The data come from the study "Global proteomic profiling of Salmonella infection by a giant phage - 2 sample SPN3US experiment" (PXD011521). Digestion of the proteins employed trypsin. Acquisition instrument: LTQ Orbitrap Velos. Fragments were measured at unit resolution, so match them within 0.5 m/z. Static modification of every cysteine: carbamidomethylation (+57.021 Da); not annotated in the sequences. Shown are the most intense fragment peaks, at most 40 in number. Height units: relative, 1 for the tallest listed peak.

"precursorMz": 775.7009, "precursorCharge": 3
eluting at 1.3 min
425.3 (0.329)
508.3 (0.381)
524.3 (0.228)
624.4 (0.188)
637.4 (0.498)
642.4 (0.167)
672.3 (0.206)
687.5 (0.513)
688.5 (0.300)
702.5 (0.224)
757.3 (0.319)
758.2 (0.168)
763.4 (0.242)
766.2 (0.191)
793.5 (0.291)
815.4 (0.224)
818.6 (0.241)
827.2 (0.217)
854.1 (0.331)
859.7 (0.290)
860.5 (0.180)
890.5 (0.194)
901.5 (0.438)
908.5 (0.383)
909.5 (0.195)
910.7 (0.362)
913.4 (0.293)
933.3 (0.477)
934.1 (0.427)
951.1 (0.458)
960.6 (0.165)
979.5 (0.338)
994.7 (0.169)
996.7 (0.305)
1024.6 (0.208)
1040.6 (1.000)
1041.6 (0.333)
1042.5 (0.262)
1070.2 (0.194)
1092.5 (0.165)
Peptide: SVFPIQSYSGN(deam)SELQYVSYR
Probability correct: 75%
Assignments:
y3: 425.3
y4: 524.3
y5: 687.5
y6: 815.4
y12^2: 702.5
y14^2: 827.2
y17^2: 996.7
y18^2: 1070.2
b6: 672.3
b16^2: 901.5
b17^2: 951.1
b18^2: 994.7
y14-H2O^2: 818.6
y5 M+1: 688.5